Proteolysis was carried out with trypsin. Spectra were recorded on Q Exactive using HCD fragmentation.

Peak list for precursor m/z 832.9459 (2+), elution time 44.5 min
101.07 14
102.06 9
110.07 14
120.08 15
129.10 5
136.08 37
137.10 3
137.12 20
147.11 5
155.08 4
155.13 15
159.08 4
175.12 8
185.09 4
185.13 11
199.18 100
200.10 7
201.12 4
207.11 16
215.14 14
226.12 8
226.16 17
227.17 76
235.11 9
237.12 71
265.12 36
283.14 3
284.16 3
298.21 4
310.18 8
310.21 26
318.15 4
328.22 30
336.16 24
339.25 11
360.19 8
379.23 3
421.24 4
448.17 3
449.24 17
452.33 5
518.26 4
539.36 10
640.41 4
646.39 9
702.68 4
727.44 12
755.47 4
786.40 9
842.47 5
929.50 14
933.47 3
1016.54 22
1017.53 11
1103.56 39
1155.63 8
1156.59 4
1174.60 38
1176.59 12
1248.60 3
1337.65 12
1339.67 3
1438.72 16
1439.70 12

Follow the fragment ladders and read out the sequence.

The precursor ion (m/z 832.9459, charge 2+) has a neutral mass of 1663.877 Da.

Starting from water plus a proton (19.018), the y series reads from the C-terminus:
y1 155.13: +136.11 = K(+8.01)
y2 226.16: +71.03 = A
y3 339.25: +113.09 = L/I
y4 452.33: +113.08 = L/I
y5 539.36: +87.03 = S
y6 640.41: +101.05 = T
y7 727.44: +87.03 = S
y8 842.47: +115.03 = D
y9 929.50: +87.03 = S
y10 1016.54: +87.04 = S
y11 1103.56: +87.02 = S
y12 1174.60: +71.04 = A
y13 1337.65: +163.05 = Y
What remains between the final y ion and the whole peptide (MH+)? 327.23 = an unread stretch

b ions in order from the N-terminus, measured from a proton (1.007):
b2 227.17: +226.16 = a gap consistent with L/I + L/I
b3 328.22: +101.05 = T

These singly charged ions give only part of the sequence: <226.16>TYASSSDSTSLLAK(+8.01). I and L are not distinguished.

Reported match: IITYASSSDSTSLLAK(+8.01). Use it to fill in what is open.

226.16 Da is II, whose residues add up to 226.168.
Its calculated mass is 1663.876 Da, and the precursor gives 1663.877.

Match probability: 99%
Explained peaks:
| m/z | ion |
|---|---|
| 136.08 | immonium Y |
| 137.12 | y1-H2O |
| 155.13 | y1 |
| 159.08 | int(AS) |
| 185.13 | int(LA) |
| 199.18 | a2 |
| 201.12 | int(SL) |
| 207.11 | int(YA-CO) |
| 215.14 | int(IT) |
| 226.16 | y2 |
| 227.17 | b2 |
| 235.11 | int(YA) |
| 237.12 | int(TY-CO) |
| 265.12 | int(TY) |
| 298.21 | int(LLA) |
| 310.21 | b3-H2O |
| 318.15 | int(TYA-H2O) |
| 328.22 | b3 |
| 336.16 | int(TYA) |
| 339.25 | y3 |
| 449.24 | int(ITYA) |
| 452.33 | y4 |
| 539.36 | y5 |
| 640.41 | y6 |
| 727.44 | y7 |
| 842.47 | y8 |
| 929.50 | y9 |
| 1016.54 | y10 |
| 1103.56 | y11 |
| 1156.59 | y12-H2O |
| 1174.60 | y12 |
| 1337.65 | y13 |
| 1438.72 | y14 |
| 1439.70 | b14 |